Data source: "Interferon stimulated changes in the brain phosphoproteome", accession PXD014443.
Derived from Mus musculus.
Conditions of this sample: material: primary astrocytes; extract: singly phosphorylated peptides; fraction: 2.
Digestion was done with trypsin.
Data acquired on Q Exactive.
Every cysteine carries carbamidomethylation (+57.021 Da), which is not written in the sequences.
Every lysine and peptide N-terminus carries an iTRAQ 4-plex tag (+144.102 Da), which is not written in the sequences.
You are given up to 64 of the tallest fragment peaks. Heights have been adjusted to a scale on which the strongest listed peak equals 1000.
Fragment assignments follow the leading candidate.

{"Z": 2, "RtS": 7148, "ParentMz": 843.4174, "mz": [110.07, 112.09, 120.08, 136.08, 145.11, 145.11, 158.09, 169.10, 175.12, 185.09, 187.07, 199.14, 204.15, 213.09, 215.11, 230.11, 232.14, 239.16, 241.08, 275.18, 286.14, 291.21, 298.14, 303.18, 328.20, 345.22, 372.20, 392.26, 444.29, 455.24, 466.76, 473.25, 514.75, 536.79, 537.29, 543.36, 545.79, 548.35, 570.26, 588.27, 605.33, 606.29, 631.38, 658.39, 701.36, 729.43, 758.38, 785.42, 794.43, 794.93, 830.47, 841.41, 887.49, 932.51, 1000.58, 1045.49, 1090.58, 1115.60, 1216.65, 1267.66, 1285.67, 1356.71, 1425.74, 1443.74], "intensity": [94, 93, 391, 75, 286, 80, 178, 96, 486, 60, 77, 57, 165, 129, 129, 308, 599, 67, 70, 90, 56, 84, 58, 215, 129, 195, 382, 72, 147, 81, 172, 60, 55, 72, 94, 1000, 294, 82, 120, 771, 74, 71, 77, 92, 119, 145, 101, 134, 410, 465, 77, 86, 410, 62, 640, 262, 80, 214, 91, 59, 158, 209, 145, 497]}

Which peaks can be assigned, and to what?
112.09	Imm-R-NH3
145.11	cleaved tag
158.09	y1-NH3
175.12	y1
187.07	internal-AD
199.14	internal-VV
204.15	a1
215.11	y2-NH3
230.11	internal-GTA
232.14	b1
275.18	a2
286.14	internal-DLG
303.18	b2
328.20	y3-NH3
345.22	y3
372.20	b3-H3PO4
444.29	y4
473.25	b4-H3PO4
543.36	y5
588.27	b5-H3PO4
658.39	y6
701.36	b6-H3PO4
729.43	y7
758.38	b7-H3PO4
794.43	precursor-H3PO4²⁺
794.93	precursor-H3PO4²⁺ M+1
830.47	y8
887.49	y9
1000.58	y10
1045.49	b10-H3PO4
1115.60	y11
1216.65	y12
1285.67	y13-H3PO4
1356.71	b13-H3PO4

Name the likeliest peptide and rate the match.
SAS(ph)TDLGTADVVLGR
ID confidence: very high, 98%

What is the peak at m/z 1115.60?
The signal at m/z 1115.60 is annotated y11: the last 11 residues (DLGTADVVLGR), charge 1+.

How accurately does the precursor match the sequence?
The expected m/z is 843.4150, making the error +2.8 ppm.

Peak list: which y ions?
y1, y3, y4, y5, y6, y7, y8, y9, y10, y11 and y12.